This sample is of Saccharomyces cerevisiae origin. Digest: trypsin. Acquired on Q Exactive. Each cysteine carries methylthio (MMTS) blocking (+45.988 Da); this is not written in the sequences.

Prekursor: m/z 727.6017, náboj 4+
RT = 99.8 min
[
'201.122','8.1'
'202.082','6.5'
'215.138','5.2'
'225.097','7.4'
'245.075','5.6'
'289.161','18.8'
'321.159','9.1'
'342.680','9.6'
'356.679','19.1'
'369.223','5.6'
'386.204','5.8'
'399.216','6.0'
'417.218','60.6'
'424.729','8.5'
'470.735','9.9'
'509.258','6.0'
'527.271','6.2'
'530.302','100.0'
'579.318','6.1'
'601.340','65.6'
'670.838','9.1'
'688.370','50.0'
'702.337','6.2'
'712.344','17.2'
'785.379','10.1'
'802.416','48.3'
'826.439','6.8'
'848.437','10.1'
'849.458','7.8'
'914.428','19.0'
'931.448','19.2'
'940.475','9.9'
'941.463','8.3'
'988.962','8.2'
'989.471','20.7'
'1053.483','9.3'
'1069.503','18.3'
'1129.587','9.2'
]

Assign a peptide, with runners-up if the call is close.
KNFHNAIDEFSTKEDSLENSALQNR, probability 99%

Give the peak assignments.
y4: 530.302
y5: 601.340
y3: 417.218
y6: 688.370
y7: 802.416
y8: 931.448
b6 2+: 356.679
y8-NH3: 914.428
y2: 289.161
b9: 1069.503
b6: 712.344
y7-NH3: 785.379
b8 2+: 470.735
b18 2+: 1053.483
b5 2+: 321.159
b17 2+: 988.962
internal SL: 201.122
internal NS: 202.082
b4: 527.271
b4-H2O: 509.258
internal NSAL: 386.204
internal DE: 245.075

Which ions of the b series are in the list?
b4, b5, b6, b8, b9, b17 and b18.